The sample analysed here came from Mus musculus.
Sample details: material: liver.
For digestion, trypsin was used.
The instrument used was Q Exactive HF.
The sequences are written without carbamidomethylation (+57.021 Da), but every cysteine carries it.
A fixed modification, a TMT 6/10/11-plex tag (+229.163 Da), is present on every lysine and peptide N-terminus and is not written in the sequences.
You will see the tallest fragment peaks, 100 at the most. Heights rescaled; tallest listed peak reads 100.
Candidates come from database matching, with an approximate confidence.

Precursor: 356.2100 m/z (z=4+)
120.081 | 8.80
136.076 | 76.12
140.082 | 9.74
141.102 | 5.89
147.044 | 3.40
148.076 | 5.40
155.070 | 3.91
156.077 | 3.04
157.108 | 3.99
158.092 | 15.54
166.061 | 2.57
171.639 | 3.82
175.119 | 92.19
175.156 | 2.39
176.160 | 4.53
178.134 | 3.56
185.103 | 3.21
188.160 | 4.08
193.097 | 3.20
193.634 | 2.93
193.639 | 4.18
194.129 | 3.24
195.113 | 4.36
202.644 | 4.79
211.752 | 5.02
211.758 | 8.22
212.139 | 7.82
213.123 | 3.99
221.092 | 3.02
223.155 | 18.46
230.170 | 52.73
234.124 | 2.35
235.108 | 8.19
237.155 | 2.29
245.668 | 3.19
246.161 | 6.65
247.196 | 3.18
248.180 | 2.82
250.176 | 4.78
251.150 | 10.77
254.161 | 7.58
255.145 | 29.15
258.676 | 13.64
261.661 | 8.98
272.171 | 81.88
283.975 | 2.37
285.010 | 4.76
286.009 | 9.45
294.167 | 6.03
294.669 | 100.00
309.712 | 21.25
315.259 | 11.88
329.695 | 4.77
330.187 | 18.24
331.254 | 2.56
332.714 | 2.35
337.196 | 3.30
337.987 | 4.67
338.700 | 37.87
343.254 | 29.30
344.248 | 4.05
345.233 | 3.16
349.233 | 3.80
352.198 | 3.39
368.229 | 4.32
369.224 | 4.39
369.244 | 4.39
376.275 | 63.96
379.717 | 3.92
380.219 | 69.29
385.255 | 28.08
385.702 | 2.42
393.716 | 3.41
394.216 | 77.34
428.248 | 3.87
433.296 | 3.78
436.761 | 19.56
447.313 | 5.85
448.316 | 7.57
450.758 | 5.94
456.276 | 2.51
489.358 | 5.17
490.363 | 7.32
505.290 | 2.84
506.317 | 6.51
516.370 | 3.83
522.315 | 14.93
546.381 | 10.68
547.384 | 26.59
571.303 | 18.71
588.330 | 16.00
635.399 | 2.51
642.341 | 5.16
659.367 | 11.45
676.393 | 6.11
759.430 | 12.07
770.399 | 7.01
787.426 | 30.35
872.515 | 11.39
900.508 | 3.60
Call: RSDAQIHIPR - very strong
Elemental formula: C58[13C]4H105N20[15N]O17; Calculated mass: 1420.8102 Da; Matched intensity: 52%; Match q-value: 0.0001; Protein match: Alpha-1-antitrypsin 1-4 (Serpina1d, Q00897); Location: 299-308; Species: Mus musculus; Order not shown by the fragments: none
Ion assignments:
157.108	y1-H2O
158.092	y1-NH3
175.119	y1
193.639	b1++
223.155	int(IH-CO)
230.170	intact tag
237.155	b2++
251.150	int(IH)
254.161	y2-H2O
255.145	y2-NH3
261.661	y4++
272.171	y2
294.669	b3++
330.187	b4++
368.229	y3-NH3
385.255	y3
385.702	b5-NH3++
394.216	b5++
450.758	b6++
456.276	b2-NH3
505.290	y4-NH3
522.315	y4
571.303	b3-NH3
588.330	b3
635.399	y5
642.341	b4-NH3
659.367	b4
759.430	a5
770.399	b5-NH3
787.426	b5
872.515	a6
900.508	b6